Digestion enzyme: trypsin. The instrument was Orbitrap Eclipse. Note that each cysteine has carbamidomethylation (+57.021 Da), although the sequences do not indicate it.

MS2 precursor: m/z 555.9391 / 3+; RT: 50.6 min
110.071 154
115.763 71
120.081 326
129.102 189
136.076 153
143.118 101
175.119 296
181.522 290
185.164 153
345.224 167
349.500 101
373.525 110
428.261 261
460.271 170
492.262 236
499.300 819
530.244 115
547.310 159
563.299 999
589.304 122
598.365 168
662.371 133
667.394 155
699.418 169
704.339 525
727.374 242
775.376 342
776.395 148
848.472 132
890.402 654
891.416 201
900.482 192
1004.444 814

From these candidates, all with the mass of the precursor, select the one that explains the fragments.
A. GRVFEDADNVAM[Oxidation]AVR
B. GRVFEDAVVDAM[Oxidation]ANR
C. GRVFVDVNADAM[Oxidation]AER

Candidate A: GRVFEDADNVAM[Oxidation]AVR. Matching b and y ions: 11 for A, 5 for B and 2 for C.

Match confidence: 99%
Assigned peaks: 175.12 y(1) | 345.22 y(3) | 492.26 y(4) | 563.30 y(5) | 662.37 y(6) | 460.27 b(4) | 589.30 b(5) | 704.34 b(6) | 775.38 b(7) | 890.40 b(8) | 1004.44 b(9) | 428.26 y(4)-CH4SO | 499.30 y(5)-CH4SO | 598.37 y(6)-CH4SO | 530.24 y(10)-H2O++ | 120.08 imm(F)